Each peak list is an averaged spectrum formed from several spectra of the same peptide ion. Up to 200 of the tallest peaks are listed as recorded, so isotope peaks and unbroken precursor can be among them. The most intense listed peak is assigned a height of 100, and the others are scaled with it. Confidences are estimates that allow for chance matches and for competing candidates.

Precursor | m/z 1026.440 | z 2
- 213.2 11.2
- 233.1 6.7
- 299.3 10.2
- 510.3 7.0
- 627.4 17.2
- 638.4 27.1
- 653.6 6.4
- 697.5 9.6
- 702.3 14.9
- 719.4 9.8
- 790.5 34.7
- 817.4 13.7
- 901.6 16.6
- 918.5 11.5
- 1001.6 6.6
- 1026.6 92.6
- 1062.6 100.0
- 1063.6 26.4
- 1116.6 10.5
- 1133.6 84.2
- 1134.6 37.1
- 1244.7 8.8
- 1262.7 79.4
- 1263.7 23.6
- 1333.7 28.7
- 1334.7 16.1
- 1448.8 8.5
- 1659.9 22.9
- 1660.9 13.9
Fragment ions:
m/z 627.4: y5
m/z 702.3: b6-NH3
m/z 719.4: b6
m/z 790.5: y6
m/z 901.6: y7-NH3 or b8-H2O
m/z 918.5: y7
m/z 1062.6: y9
m/z 1063.6: y9 13C
m/z 1116.6: y10-NH3 or b11-H2O
m/z 1133.6: y10
m/z 1244.7: y11-H2O or b12-H2O
m/z 1262.7: y11
m/z 1263.7: y11 13C
m/z 1333.7: y12
m/z 1334.7: y12 13C
m/z 1659.9: y15
m/z 1660.9: y15 13C
Proposed peptide: YNDPDNAEAGSQYTFFGR (0.90)
Chemical formula: C90H122N24O32; Theoretical neutral mass: 2050.8657 Da; Share of listed intensity explained: 69%; Bond coverage: 8 of 17

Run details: The sample originates from Zea mays. The method of fragmentation was HCD. Fragments were measured at unit resolution, so match them within 0.5 m/z.